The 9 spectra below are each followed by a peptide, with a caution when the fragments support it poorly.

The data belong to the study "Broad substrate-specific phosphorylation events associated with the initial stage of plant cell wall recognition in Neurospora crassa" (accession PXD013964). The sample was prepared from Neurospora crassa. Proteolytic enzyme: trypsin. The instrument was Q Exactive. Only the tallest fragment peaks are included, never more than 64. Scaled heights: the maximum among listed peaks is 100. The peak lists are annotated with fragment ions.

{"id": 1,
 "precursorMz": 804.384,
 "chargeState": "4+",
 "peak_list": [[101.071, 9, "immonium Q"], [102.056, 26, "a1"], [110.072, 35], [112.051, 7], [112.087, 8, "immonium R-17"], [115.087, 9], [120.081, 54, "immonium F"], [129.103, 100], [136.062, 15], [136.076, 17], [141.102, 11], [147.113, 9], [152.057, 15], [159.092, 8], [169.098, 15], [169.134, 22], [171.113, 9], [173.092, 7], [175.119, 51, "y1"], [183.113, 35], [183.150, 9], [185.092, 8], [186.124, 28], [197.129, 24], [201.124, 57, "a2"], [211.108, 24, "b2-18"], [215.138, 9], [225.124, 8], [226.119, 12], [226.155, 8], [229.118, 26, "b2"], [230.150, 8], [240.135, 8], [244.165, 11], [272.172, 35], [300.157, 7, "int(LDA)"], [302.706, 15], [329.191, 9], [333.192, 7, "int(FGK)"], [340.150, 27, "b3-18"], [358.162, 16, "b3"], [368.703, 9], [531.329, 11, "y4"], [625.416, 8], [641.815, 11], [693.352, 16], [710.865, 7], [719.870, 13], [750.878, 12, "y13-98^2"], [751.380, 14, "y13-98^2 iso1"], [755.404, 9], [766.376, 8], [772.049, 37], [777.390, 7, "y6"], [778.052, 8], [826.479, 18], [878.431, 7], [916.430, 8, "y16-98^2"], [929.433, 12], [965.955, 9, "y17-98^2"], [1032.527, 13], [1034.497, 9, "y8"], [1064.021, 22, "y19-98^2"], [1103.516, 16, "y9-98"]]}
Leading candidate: EVELDAFGKPVVSDEPATKS[Phospho]EQMDEVKR selected as M+1 (more likely than not) or EVELDAFGKPVVSDEPAT[Phospho]KSEQMDEVKR selected as M+1 (less likely)
Positional isomers that this scan does not fully resolve.
Protein: ATP-binding cassette sub-family F member 2 (NCU08920, Q1K670)
Precursor neutral mass: 3213.507 Da (M+1 peak)

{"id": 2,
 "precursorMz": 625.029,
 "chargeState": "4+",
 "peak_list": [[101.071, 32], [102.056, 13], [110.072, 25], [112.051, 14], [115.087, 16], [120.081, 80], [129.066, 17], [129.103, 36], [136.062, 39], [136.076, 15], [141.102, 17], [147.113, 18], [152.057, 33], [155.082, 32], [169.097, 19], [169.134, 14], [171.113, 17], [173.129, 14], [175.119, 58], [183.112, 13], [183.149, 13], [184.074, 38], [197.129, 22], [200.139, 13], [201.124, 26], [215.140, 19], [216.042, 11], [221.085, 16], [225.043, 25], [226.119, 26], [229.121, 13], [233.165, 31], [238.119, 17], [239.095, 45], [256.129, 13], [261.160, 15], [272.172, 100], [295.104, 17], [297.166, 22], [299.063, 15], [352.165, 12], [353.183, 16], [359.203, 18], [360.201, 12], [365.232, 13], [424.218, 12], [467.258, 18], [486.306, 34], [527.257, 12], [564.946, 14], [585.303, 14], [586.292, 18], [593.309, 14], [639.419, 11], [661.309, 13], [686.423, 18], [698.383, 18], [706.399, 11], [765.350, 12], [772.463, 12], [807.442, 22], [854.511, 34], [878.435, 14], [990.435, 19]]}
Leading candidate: unidentified
Precursor neutral mass: 2496.087 Da

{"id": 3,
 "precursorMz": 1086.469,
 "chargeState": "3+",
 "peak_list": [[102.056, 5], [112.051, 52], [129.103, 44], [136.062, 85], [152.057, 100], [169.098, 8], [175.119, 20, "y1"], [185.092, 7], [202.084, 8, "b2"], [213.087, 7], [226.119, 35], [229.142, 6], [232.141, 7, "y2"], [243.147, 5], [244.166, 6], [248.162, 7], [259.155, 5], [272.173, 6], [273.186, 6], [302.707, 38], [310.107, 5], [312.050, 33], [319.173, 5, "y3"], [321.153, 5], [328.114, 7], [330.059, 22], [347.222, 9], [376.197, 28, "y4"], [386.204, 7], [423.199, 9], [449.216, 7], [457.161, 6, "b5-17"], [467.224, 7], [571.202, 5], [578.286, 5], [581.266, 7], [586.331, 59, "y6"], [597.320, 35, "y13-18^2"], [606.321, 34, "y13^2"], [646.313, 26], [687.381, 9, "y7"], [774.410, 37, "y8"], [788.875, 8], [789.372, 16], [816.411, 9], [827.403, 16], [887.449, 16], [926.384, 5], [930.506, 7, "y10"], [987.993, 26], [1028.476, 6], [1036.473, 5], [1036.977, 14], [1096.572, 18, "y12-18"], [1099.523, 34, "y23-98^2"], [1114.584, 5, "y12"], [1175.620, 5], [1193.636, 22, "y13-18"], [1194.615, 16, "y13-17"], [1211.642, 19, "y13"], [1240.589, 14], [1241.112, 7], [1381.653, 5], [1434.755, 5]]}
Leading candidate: SNTNGSSNGAAPANGT[Phospho]PQTS[Phospho]APPSGVSTPIGSGR selected as M+1 (less likely) or SNTNGS[Phospho]SNGAAPANGT[Phospho]PQTSAPPSGVSTPIGSGR selected as M+1 (less likely) or SNT[Phospho]NGSSNGAAPANGT[Phospho]PQTSAPPSGVSTPIGSGR selected as M+1 (less likely) or SNTNGSSNGAAPANGT[Phospho]PQT[Phospho]SAPPSGVSTPIGSGR selected as M+1 (less likely)
Positional isomers that this scan does not fully resolve.
Precursor neutral mass: 3256.385 Da (M+1 peak)

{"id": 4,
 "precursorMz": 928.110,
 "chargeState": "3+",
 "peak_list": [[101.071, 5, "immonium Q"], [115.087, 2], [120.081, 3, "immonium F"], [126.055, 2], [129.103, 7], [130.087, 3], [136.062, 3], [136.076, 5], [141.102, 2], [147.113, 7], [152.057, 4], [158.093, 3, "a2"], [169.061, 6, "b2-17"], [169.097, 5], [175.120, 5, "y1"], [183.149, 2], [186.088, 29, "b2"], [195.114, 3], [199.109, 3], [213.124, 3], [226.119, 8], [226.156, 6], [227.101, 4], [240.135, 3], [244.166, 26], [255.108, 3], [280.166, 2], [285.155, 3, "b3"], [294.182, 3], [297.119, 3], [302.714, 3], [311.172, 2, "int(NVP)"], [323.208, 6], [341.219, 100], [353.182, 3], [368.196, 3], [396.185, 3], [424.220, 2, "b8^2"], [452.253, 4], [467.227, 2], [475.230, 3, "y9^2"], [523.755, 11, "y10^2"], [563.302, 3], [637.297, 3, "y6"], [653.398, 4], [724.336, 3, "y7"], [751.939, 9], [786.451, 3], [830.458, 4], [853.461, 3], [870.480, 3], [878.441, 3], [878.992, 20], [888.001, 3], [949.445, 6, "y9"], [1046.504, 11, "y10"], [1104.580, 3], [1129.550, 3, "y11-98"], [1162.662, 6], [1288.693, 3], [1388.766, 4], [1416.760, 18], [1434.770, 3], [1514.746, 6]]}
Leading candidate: ANVPQLSHPQQSGPLT[Phospho]PPQSNGSFGR selected as M+1 (more likely than not) or ANVPQLSHPQQS[Phospho]GPLTPPQSNGSFGR selected as M+1 (less likely)
Positional isomers that this scan does not fully resolve.
Protein: PHD finger domain-containing protein (NCU00045, Q7RWS7)
Precursor neutral mass: 2781.308 Da (M+1 peak)

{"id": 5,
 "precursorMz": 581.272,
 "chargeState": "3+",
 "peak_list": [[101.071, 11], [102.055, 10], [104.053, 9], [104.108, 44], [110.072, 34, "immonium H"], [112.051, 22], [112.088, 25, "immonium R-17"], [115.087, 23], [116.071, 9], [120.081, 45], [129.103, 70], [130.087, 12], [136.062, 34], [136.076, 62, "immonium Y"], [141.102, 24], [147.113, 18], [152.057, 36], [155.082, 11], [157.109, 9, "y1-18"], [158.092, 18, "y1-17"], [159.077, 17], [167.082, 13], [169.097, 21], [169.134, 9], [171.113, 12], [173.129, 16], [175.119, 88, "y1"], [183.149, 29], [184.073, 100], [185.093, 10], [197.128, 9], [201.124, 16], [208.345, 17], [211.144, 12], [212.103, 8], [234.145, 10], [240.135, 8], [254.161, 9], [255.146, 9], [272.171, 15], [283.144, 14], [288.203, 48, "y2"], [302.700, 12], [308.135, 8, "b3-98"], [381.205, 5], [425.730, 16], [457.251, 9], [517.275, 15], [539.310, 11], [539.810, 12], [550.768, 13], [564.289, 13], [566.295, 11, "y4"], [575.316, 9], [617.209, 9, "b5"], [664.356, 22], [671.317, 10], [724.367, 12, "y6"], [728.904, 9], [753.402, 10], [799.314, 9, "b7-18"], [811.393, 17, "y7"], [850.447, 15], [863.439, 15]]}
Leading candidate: THS[Phospho]PNISISSAYDLR selected as M+1 (less likely) or T[Phospho]HSPNISISSAYDLR selected as M+1 (less likely)
Positional isomers that this scan does not fully resolve.
Precursor neutral mass: 1740.794 Da (M+1 peak)

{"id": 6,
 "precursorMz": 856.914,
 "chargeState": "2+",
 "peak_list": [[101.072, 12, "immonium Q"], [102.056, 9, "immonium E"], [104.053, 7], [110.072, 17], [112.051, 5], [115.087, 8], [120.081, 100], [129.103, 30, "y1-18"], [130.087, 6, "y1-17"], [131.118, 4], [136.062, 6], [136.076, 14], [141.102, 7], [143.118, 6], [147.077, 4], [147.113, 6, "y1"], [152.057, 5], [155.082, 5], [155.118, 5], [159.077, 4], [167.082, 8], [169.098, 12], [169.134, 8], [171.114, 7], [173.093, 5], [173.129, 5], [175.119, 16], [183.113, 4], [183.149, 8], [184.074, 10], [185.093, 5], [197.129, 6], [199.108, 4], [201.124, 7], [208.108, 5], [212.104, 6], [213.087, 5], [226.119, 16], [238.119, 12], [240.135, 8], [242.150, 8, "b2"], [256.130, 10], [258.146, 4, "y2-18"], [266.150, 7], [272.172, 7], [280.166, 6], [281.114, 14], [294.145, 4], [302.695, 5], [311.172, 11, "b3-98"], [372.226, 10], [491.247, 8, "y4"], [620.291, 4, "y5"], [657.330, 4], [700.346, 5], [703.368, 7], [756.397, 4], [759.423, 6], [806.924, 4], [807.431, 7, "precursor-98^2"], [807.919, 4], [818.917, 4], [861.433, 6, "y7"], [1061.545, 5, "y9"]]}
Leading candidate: IQS[Phospho]LESLLQESQEK selected as M+1 (more likely than not) or IQSLES[Phospho]LLQESQEK selected as M+1 (less likely)
Positional isomers that this scan does not fully resolve.
Protein: Kinesin heavy chain (kin, P48467)
Precursor neutral mass: 1711.813 Da (M+1 peak)

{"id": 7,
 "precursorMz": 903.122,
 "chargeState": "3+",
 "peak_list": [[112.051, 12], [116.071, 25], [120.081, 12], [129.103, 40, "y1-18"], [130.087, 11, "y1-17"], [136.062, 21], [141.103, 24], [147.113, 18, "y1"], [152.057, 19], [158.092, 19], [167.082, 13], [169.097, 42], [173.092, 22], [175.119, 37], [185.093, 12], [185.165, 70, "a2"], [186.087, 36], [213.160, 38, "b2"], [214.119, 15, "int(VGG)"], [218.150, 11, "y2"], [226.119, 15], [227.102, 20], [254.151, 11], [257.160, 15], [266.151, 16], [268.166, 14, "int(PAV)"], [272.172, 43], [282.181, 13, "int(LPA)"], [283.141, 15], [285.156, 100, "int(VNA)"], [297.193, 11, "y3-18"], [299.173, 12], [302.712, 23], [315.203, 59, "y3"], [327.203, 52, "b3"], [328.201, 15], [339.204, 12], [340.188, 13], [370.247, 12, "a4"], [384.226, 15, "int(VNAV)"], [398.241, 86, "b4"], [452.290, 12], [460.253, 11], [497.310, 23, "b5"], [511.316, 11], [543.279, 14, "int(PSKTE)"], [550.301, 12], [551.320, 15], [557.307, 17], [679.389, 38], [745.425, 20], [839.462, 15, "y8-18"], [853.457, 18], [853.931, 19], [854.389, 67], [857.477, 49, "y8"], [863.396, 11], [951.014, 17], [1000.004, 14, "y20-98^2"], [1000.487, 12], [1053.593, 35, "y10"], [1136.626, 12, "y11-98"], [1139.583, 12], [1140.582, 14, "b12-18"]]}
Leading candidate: IVNAVLPAVGGS[Phospho]VTNT[Phospho]PVPSKTEPAK selected as M+1 (about even) or IVNAVLPAVGGSVT[Phospho]NT[Phospho]PVPSKTEPAK selected as M+1 (less likely) or IVNAVLPAVGGS[Phospho]VT[Phospho]NTPVPSKTEPAK selected as M+1 (less likely)
Positional isomers that this scan does not fully resolve.
Protein: General negative regulator of transcription subunit (NCU03855, V5IKZ2)
Precursor neutral mass: 2706.344 Da (M+1 peak)

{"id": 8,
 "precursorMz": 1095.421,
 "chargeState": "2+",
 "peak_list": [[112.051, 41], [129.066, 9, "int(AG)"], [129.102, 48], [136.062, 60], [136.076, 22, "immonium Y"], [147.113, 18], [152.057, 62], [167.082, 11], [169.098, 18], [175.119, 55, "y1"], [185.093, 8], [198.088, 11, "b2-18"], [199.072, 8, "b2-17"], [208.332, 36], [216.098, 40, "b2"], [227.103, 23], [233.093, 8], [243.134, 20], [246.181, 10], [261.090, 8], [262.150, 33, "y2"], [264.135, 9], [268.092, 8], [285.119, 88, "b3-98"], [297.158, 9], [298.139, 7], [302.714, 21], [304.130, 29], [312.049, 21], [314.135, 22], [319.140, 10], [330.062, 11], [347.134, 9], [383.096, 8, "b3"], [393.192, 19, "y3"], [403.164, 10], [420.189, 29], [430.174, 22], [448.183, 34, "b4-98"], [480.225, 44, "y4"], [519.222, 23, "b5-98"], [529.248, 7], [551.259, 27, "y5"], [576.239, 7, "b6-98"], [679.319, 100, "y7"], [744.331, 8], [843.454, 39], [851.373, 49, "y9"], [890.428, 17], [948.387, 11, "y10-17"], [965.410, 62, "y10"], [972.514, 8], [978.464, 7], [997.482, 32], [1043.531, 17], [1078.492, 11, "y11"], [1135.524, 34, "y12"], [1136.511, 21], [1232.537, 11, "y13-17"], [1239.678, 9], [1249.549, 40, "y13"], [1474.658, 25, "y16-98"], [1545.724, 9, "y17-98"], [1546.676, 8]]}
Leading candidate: TNS[Phospho]YAGS[Phospho]VNGLNGDGAASMSR selected as M+1 (almost certain)
Protein: PH domain-containing protein (NCU02425, V5IKZ9)
Precursor neutral mass: 2188.827 Da (M+1 peak)

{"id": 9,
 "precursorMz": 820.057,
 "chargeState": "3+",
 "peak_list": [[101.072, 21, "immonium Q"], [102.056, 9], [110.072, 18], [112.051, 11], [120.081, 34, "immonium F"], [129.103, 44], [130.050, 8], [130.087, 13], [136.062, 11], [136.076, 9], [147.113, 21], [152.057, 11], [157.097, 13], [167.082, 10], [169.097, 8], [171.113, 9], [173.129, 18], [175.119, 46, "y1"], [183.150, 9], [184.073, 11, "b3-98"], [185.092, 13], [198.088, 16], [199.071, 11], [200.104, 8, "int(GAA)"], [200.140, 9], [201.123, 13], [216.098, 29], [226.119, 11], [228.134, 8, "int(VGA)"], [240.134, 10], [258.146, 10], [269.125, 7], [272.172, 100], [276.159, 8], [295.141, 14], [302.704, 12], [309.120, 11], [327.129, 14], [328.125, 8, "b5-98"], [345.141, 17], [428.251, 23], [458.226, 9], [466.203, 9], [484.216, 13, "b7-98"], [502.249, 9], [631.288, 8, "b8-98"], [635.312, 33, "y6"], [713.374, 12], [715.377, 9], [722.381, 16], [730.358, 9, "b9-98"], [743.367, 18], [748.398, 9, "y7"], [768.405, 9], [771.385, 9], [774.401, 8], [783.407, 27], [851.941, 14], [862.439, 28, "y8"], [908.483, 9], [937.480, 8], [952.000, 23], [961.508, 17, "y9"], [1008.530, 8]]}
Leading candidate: GGS[Phospho]GSGVFVGAAQNNLVNIGTSTNR selected as M+1 (about even) or GGSGS[Phospho]GVFVGAAQNNLVNIGTSTNR selected as M+1 (less likely)
Positional isomers that this scan does not fully resolve.
Protein: Uncharacterized protein (NCU06406, Q7RW26)
Precursor neutral mass: 2457.149 Da (M+1 peak)